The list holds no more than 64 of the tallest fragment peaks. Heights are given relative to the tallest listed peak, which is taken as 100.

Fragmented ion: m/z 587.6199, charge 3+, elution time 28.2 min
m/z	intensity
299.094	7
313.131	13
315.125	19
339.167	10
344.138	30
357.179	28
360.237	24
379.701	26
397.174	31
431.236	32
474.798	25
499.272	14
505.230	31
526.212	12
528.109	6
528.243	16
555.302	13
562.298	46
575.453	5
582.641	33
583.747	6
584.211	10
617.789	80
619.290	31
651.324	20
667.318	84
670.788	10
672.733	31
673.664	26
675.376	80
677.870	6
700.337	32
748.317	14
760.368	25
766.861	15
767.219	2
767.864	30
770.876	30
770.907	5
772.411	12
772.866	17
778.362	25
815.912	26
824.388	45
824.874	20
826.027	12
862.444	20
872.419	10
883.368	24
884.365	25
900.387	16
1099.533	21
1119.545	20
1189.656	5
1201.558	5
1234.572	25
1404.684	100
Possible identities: {"LNEAVN(+0.98)EEWLSDKGR": "98%"}
Molecular formula: C75H117N21O28
Precursor mass error: +0.1 ppm
Backbone bonds with an ion: 9 of 14
Annotated peaks: 360.237 (y3); 562.298 (y5); 675.376 (y6); 431.236 (y7(2+)); 1119.545 (y9); 1234.572 (y10); 617.789 (y10(2+)); 667.318 (y11(2+)); 1404.684 (y12); 824.388 (y14(2+)); 357.179 (b3); 900.387 (b8); 339.167 (b3-H2O); 883.368 (b8-NH3); 884.365 (b8-NH3 13C)

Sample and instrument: organism=Chlamydomonas reinhardtii. Sample conditions: material: purified mitochondria; extract: immunoprecipitation eluate. Proteins were proteolysed with trypsin. Acquisition instrument: Q Exactive.